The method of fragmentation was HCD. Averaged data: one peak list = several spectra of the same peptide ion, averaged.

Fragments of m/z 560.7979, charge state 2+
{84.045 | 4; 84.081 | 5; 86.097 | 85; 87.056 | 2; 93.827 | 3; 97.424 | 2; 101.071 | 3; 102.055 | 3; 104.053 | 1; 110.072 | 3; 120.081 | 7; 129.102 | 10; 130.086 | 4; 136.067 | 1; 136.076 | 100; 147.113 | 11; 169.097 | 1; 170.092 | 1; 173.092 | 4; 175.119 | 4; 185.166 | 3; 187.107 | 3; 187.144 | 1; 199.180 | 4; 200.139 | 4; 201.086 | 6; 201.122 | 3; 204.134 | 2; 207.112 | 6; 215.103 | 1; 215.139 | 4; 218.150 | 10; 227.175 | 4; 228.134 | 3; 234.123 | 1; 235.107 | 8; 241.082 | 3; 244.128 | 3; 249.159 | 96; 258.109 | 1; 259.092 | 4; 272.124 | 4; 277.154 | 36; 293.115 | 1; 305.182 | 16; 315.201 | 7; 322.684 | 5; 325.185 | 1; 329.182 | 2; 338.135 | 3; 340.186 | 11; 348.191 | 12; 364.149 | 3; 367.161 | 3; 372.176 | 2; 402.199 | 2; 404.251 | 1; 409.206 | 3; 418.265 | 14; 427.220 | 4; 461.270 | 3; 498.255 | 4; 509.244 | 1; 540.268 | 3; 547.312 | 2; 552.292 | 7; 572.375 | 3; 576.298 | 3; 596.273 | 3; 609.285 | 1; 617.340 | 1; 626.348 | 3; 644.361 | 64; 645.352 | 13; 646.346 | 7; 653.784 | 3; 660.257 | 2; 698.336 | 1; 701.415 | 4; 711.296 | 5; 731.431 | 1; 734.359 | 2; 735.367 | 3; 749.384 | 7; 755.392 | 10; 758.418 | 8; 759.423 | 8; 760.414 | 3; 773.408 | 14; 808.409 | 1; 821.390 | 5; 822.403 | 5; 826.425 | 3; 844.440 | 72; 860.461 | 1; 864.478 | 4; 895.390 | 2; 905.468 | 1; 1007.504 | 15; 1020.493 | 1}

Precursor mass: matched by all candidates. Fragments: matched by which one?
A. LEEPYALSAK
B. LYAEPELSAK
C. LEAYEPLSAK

B. Matched ions (b and y): 6 for A, 12 for B and 7 for C.

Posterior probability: 99%
Fragment matches:
y1	147.113
y2	218.150
y3	305.182
y4	418.265
y5	547.312
y6	644.361
y6(2+)	322.684
y7	773.408
y8	844.440
y9	1007.504
b2	277.154
b3	348.191
y1-H2O	129.102
y1-NH3	130.086
y2-H2O	200.139
y2-NH3	201.122
y6-H2O	626.348
y7-H2O	755.392
y8-H2O	826.425
a2	249.159
int(AE-CO)	173.092
int(AE)	201.086
int(YA-CO)	207.112
int(YA)	235.107
int(PEL)	340.186
int(YAE)	364.149
int(PELS)	427.220
int(PELSA)	498.255
imm(E-H2O)	84.045
imm(K-NH3)	84.081
imm(L/I)	86.097
imm(E)	102.055
imm(Y)	136.076